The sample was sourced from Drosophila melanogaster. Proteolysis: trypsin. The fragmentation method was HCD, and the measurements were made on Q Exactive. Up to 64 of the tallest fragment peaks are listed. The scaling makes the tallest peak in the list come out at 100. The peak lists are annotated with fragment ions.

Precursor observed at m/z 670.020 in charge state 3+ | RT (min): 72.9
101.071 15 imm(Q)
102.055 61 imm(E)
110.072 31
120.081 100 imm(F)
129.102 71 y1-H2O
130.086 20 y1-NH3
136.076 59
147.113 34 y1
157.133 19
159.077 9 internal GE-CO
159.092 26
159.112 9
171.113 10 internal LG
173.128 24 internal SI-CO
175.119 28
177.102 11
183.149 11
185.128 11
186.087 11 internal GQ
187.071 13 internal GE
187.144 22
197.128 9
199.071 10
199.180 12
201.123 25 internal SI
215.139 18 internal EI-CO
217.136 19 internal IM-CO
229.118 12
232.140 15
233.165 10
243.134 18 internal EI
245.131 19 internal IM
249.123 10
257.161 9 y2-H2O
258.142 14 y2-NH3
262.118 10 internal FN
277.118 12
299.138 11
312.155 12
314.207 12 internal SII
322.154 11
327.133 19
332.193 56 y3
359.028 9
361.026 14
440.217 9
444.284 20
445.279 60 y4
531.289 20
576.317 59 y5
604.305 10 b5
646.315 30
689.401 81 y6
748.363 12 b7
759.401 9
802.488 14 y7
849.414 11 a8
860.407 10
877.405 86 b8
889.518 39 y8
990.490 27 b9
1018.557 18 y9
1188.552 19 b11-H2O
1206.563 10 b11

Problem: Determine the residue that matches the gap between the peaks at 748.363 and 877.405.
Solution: The observed gap, 129.042, agrees with the residue mass of glutamate (E), 129.043.

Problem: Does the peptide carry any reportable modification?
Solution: No, none to report.

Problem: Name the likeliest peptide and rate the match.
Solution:
1) KVFNDSGEIESIIMLGQK | confident

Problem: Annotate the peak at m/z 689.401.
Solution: For m/z 689.401, the assignment is y6: the last 6 residues (IMLGQK), charge 1+.

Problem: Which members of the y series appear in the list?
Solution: y1, y3, y4, y5, y6, y7, y8 and y9.